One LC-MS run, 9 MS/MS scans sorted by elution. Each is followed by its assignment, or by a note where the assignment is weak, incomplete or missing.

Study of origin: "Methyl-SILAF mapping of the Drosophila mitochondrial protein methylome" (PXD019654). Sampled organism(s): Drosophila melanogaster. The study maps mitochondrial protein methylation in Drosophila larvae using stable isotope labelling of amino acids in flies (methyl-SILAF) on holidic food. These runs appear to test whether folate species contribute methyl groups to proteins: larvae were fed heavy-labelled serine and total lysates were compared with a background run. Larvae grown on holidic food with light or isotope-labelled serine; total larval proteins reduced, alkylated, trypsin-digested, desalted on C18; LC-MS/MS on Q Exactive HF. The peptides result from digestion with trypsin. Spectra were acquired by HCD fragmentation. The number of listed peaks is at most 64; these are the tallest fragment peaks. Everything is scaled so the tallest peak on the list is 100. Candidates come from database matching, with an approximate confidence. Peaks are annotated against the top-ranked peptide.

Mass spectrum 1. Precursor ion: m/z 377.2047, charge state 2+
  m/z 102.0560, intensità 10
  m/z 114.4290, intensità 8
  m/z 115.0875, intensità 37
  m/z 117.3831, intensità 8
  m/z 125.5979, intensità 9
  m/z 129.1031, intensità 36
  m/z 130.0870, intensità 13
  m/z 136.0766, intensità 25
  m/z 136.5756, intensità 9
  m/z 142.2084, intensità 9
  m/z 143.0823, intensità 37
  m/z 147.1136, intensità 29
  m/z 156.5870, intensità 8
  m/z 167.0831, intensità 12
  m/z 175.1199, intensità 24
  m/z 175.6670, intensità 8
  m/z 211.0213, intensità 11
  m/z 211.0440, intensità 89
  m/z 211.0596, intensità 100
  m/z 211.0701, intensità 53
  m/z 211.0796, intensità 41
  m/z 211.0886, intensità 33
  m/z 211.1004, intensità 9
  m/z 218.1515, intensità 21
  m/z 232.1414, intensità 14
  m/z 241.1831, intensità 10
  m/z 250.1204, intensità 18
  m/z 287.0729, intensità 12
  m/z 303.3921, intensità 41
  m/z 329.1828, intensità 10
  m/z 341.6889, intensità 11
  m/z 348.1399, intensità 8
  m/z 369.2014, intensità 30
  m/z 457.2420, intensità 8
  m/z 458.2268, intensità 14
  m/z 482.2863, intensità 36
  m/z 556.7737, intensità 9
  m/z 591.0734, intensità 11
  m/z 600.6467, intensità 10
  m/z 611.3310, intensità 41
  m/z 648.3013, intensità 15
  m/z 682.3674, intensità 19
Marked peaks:
  175.12 y1+
  232.14 y2+
  369.20 y3+
  482.29 y4+
  611.33 y5+
  682.37 y6+
  341.69 y6++
  143.08 b2+
  115.09 a2+
  102.06 immonium E
First choice: AAELHGR (0.99)

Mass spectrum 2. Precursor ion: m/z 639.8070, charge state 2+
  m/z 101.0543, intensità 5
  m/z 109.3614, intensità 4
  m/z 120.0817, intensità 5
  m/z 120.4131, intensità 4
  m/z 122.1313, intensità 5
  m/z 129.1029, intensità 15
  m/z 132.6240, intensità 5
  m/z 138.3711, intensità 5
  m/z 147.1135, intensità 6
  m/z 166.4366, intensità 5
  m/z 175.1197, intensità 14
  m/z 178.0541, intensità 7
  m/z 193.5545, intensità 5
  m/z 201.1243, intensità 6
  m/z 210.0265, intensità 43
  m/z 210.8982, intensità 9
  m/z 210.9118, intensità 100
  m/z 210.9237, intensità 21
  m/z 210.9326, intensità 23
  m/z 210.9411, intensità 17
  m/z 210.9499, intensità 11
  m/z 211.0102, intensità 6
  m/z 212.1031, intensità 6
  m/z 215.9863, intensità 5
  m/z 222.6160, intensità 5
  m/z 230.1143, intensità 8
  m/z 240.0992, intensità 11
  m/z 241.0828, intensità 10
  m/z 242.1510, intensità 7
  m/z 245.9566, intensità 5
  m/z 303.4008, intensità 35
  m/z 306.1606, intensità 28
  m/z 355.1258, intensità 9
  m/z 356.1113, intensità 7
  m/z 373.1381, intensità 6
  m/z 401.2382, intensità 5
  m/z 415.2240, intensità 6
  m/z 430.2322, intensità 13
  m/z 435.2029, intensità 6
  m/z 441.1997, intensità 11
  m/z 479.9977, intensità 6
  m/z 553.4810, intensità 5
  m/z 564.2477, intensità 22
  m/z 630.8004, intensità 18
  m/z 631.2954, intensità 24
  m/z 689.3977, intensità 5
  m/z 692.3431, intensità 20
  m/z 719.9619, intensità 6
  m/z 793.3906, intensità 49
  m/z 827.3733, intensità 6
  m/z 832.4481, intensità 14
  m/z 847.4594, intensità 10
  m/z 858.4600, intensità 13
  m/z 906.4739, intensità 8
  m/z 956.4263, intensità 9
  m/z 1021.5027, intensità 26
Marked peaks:
  175.12 y1+
  306.16 y2+
  435.20 y3+
  564.25 y4+
  692.34 y5+
  793.39 y6+
  906.47 y7+
  1021.50 y8+
  373.14 b3+
  240.10 b2-H2O+
  241.08 b2-NH3+
  355.13 b3-H2O+
  356.11 b3-NH3+
  956.43 b8-NH3+
  230.11 a2+
  630.80 p-H2O++
  631.30 p-NH3++
First choice: QEDITKEEMR (0.99)

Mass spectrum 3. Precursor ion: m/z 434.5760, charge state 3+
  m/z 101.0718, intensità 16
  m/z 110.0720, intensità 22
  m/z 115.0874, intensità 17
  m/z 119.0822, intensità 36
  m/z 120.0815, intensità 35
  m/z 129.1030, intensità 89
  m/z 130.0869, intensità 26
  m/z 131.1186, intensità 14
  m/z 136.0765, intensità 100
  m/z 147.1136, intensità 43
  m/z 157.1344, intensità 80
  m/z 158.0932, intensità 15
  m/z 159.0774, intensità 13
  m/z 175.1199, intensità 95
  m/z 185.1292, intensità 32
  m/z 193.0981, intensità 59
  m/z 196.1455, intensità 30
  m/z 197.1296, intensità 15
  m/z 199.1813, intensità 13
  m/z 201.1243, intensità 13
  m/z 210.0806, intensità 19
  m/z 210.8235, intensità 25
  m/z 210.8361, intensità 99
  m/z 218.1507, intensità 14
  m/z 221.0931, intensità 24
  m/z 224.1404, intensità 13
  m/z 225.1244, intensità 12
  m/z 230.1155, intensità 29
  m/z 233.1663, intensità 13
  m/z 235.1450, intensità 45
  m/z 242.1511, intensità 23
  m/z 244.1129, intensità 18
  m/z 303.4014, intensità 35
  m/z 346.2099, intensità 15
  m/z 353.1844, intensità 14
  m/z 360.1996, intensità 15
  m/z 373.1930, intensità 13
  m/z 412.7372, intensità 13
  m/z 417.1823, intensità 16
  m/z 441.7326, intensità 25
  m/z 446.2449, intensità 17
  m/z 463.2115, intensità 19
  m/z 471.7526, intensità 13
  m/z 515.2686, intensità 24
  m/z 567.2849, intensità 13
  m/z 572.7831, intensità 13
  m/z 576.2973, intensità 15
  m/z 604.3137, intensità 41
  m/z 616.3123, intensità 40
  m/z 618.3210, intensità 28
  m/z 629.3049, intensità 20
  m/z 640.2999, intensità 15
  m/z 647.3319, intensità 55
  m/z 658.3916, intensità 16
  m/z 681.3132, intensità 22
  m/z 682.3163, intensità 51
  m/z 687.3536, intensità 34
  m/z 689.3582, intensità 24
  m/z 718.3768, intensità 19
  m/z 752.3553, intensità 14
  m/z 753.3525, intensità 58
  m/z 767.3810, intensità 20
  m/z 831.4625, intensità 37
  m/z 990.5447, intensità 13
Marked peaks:
  147.11 y1+
  218.15 y2+
  346.21 y4+
  718.38 y7+
  831.46 y8+
  230.12 b2+
  129.10 y1-H2O+
  130.09 y1-NH3+
  201.12 y2-NH3+
  471.75 y9-NH3++
  101.07 immonium Q
First choice: TQLQLDEKGAAK (0.90)

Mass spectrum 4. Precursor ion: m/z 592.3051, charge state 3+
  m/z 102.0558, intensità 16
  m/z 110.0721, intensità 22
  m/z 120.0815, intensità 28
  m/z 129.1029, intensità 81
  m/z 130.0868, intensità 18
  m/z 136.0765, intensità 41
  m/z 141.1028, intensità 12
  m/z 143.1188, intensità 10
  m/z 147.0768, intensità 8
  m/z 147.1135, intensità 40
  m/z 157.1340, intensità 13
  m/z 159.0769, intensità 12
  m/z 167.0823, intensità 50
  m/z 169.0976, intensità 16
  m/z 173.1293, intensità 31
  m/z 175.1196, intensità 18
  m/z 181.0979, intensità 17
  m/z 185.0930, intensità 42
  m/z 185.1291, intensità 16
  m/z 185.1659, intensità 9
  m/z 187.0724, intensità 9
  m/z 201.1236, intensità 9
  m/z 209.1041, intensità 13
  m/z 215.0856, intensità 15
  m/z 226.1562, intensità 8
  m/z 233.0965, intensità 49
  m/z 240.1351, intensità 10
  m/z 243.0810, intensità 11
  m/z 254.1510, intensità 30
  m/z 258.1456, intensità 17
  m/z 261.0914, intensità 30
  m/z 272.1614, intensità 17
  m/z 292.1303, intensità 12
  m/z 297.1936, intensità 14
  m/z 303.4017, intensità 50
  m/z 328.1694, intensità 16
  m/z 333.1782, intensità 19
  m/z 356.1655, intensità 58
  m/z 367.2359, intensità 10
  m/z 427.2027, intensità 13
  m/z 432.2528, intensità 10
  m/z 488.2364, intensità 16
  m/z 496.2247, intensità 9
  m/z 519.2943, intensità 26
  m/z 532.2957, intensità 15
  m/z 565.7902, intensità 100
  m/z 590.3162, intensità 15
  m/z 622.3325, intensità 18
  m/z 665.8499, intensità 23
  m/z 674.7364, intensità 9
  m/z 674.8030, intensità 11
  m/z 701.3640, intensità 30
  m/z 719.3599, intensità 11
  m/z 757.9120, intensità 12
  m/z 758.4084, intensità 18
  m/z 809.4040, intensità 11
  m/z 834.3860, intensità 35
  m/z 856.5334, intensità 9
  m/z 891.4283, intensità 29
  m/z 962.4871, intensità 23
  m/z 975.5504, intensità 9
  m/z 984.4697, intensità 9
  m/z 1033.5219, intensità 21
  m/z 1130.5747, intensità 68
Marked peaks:
  147.11 y1+
  333.18 y3+
  590.32 y6+
  719.36 y7+
  834.39 y8+
  962.49 y9+
  1033.52 y10+
  1130.57 y11+
  565.79 y11++
  622.33 y12++
  665.85 y13++
  701.36 y14++
  757.91 y15++
  261.09 b2+
  129.10 y1-H2O+
  130.09 y1-NH3+
  258.15 y2-H2O+
  243.08 b2-H2O+
  356.17 b3-H2O+
  427.20 b4-H2O+
  102.06 a1+
  233.10 a2+
  141.10 PA-CO internal
  157.13 LA-CO internal
  159.08 AS internal
  169.10 PA internal
  173.13 SL-CO internal
  185.13 LA internal
  187.07 EG internal
  201.12 SL internal
  254.15 LAS-H2O internal
  272.16 LAS internal
  297.19 PAK internal
  758.41 y15++ isotope
First choice: EMLASLPAKDEGTVGEK (0.99)

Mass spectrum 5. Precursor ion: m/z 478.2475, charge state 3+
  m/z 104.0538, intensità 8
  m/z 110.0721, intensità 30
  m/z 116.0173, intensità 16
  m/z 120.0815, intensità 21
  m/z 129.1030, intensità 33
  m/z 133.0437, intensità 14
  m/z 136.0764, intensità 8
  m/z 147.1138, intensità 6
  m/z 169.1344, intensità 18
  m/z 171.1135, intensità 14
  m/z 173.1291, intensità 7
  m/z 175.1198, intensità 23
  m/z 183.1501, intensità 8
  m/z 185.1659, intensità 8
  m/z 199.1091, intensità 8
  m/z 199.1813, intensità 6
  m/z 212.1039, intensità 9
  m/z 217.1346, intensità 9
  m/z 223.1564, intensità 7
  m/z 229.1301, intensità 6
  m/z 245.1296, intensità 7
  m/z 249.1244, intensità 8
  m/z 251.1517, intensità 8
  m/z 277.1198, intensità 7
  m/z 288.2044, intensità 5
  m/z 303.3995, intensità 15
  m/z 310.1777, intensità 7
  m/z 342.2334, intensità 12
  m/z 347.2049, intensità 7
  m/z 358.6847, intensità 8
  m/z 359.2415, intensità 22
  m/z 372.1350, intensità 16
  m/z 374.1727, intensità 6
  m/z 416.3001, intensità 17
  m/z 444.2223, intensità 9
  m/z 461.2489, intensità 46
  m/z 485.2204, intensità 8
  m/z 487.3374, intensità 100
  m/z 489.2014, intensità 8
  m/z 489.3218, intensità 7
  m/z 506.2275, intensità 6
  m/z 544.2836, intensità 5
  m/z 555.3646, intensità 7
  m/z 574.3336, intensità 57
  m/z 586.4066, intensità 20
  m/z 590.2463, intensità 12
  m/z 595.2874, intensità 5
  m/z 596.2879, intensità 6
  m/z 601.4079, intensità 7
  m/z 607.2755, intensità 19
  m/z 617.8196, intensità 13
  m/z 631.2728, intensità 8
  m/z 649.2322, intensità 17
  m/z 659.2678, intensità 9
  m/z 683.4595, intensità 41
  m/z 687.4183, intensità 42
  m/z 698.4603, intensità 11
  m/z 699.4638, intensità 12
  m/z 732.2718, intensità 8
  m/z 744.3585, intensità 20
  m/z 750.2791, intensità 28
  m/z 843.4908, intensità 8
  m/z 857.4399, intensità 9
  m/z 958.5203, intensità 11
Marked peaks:
  147.11 y1+
  416.30 y3+
  487.34 y4+
  586.41 y5+
  683.46 y6+
  342.23 y6++
  843.49 y7+
  958.52 y8+
  544.28 y9++
  617.82 y10++
  199.11 b2+
  590.25 b5+
  750.28 b6+
  129.10 y1-H2O+
  732.27 b6-H2O+
  171.11 a2+
  374.17 PFE internal
  489.20 PFED internal
  649.23 PFEDC[Carbamidomethyl] internal
  120.08 immonium F
  133.04 immonium C(cam)
First choice: TPFEDC[Carbamidomethyl]PVALRK (0.99)
Another precursor seems to contribute: MKPNC[Carbamidomethyl]ILINTAR [z=3] - y1+ 175.12, y3+ 347.20, y4+ 461.25, y5+ 574.33, b5+ 631.27, y6+ 687.42, b6+ 744.36, b7+ 857.44

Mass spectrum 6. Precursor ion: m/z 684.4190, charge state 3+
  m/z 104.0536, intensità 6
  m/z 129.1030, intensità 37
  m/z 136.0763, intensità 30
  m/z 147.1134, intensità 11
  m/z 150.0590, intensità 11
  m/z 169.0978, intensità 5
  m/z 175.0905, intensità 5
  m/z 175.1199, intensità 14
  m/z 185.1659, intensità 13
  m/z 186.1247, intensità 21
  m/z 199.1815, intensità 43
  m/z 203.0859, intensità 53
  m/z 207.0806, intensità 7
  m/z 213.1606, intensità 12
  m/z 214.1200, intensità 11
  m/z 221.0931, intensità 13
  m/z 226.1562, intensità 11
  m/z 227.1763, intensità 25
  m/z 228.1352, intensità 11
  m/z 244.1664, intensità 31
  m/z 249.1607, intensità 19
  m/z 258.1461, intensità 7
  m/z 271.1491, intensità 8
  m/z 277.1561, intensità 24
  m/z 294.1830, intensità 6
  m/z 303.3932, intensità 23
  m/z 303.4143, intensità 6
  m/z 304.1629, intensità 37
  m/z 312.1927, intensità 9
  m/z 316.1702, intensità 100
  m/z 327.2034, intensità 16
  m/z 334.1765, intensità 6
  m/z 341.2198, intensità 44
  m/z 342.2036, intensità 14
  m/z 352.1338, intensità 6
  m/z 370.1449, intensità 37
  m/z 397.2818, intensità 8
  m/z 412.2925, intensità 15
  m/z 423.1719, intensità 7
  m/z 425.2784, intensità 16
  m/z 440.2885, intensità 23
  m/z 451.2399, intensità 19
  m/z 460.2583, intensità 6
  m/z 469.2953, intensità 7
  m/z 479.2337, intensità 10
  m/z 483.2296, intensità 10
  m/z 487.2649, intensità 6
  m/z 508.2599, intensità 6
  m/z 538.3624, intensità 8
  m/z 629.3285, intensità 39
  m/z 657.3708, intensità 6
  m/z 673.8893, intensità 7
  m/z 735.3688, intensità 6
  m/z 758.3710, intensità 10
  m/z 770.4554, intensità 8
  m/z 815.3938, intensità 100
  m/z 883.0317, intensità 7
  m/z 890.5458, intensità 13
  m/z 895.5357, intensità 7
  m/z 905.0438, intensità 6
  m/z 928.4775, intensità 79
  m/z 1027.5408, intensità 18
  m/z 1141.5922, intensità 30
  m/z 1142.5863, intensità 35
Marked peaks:
  147.11 y1+
  244.17 y2+
  469.30 b4+
  129.10 y1-H2O+
  226.16 y2-H2O+
  327.20 y3-H2O+
  895.54 b15-H2O++
First choice: RQIALPFRKPLILC[Carbamidomethyl]TPK (0.60)

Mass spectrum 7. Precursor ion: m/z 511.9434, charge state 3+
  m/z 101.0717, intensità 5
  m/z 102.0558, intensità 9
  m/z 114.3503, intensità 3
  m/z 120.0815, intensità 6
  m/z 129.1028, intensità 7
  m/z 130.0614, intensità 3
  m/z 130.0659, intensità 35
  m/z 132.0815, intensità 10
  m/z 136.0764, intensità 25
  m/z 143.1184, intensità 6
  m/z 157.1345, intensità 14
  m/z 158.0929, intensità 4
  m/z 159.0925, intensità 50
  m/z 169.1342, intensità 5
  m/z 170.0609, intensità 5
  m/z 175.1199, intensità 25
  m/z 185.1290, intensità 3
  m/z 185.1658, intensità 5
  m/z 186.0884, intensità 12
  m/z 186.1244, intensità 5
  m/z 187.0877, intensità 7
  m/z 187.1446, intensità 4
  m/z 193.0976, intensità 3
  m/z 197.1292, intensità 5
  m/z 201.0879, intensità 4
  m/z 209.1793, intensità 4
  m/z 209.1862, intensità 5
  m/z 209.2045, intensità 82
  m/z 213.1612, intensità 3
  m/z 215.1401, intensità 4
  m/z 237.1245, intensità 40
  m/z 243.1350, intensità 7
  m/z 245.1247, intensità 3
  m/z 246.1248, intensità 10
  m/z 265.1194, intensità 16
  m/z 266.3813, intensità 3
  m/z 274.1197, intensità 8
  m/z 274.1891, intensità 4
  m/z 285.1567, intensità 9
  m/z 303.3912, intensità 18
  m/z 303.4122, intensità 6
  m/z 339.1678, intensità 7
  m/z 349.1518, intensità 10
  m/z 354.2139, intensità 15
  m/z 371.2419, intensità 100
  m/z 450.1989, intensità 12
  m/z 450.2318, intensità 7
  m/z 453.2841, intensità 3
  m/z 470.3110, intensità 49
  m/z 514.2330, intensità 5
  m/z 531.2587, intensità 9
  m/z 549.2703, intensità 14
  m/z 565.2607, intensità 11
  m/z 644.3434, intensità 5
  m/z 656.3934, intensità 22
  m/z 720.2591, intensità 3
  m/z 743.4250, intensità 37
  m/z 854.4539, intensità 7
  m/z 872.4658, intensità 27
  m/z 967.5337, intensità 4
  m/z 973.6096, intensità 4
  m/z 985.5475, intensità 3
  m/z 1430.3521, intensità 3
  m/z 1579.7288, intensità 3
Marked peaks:
  175.12 y1+
  274.19 y2+
  371.24 y3+
  186.12 y3++
  470.31 y4+
  656.39 y5+
  743.43 y6+
  872.47 y7+
  985.55 y8+
  265.12 b2+
  450.20 b4+
  549.27 b5+
  158.09 y1-NH3+
  354.21 y3-NH3+
  453.28 y4-NH3+
  854.45 y7-H2O+
  967.53 y8-H2O+
  531.26 b5-H2O+
  644.34 b6-H2O+
  237.12 a2+
  169.13 VP-CO internal
  185.17 VL-CO internal
  186.09 GQ internal
  197.13 VP internal
  213.16 VL internal
  215.14 LE-CO internal
  243.14 LE internal
  246.12 SW-CO internal
  274.12 SW internal
  285.16 GQV internal
  349.15 YGQ internal
  101.07 immonium Q
  102.06 immonium E
  136.08 immonium Y
  159.09 immonium W
First choice: TYGQVLESWVPVR (0.99)

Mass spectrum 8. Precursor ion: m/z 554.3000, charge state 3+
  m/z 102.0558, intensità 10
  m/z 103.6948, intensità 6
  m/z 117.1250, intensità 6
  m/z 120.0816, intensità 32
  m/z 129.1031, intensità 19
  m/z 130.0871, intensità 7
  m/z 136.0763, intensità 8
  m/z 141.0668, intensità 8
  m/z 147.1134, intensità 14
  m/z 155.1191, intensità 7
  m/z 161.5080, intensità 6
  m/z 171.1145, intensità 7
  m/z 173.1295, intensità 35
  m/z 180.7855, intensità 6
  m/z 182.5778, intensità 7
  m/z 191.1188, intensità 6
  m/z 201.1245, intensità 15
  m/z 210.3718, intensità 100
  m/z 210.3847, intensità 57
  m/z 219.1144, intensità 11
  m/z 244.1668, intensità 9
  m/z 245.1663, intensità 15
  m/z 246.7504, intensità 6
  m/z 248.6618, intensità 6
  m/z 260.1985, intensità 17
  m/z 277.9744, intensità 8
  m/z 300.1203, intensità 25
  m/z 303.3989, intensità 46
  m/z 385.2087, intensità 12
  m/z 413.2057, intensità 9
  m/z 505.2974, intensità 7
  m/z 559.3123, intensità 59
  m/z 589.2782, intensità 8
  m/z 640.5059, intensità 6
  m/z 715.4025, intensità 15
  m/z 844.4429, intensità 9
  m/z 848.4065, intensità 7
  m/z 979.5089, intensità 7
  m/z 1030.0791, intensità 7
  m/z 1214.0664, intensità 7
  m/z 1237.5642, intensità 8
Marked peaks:
  147.11 y1+
  260.20 y2+
  559.31 y5+
  715.40 y7+
  844.44 y8+
  201.12 b2+
  129.10 y1-H2O+
  130.09 y1-NH3+
  173.13 a2+
  300.12 PSD internal
  413.21 PSDL internal
  102.06 immonium E
  120.08 immonium F
First choice: SLVEFAGLEGVPSDLK (0.90)

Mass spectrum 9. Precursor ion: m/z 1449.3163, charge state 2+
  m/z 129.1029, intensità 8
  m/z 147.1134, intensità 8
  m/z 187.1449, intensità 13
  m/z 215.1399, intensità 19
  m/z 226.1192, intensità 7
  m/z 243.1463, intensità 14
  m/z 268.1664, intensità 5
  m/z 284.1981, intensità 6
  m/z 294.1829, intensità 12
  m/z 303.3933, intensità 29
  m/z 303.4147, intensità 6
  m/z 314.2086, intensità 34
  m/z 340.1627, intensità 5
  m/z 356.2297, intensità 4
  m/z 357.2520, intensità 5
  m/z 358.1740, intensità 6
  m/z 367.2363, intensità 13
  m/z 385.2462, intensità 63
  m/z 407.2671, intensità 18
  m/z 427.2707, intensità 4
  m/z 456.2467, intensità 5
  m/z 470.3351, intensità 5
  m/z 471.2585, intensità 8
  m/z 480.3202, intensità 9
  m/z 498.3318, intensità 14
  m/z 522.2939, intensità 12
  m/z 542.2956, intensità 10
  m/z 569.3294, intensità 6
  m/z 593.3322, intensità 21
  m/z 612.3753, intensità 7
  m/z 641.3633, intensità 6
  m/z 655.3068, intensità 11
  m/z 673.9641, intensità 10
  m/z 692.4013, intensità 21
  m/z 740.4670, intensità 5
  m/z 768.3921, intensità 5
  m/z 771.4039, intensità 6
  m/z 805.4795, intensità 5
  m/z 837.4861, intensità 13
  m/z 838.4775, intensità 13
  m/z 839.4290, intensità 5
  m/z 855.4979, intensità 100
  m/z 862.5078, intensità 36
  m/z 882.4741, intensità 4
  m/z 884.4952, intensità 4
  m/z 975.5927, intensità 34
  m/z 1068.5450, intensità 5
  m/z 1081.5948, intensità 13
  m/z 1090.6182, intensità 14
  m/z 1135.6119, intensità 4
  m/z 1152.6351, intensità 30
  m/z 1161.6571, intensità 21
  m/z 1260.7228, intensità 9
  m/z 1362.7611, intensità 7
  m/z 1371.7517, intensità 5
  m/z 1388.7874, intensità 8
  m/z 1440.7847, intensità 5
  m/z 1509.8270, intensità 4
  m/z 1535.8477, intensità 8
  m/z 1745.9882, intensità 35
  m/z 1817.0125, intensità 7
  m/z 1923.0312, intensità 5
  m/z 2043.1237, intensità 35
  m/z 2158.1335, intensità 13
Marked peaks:
  147.11 y1+
  294.18 y2+
  407.27 y3+
  522.29 y4+
  593.33 y5+
  692.40 y6+
  805.48 y7+
  862.51 y8+
  975.59 y9+
  1090.62 y10+
  1161.66 y11+
  1260.72 y12+
  1388.79 y13+
  1535.85 y14+
  1745.99 y16+
  2043.12 y19+
  215.14 b2+
  314.21 b3+
  385.25 b4+
  498.33 b5+
  612.38 b6+
  740.47 b7+
  855.50 b8+
  1081.59 b10+
  1152.64 b11+
  1362.76 b13+
  1509.83 b14+
  1923.03 b18+
  129.10 y1-H2O+
  1371.75 y13-NH3+
  367.24 b4-H2O+
  480.32 b5-H2O+
  837.49 b8-H2O+
  838.48 b8-NH3+
  1135.61 b11-NH3+
  187.14 a2+
  357.25 a4+
  470.34 a5+
  243.15 NK internal
  284.20 IVA internal
  356.23 INK internal
  358.17 NKD internal
  427.27 AINK internal
  471.26 INKD internal
First choice: TIVAINKDPEAPIFQVADIGIVADLFK (0.99)